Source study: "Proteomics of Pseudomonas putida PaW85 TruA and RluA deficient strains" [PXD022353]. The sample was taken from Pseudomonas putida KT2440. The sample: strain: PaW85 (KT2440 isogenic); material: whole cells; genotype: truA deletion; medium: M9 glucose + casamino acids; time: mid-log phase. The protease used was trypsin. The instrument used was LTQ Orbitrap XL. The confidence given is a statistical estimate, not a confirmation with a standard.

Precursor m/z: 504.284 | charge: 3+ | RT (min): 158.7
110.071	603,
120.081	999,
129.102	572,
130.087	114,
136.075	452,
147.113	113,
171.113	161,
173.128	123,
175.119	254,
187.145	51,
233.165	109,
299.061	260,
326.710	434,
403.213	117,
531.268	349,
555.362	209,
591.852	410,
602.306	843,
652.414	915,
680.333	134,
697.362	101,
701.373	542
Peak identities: 175.119 y1, 555.362 y5, 652.414 y6, 326.710 y6++
Proposed sequence: TAMAINGSIPGPILR
Match probability: 65%
Could also be: TAMAINGSLPGPILR (25%)
Mass alone cannot separate the I and L versions.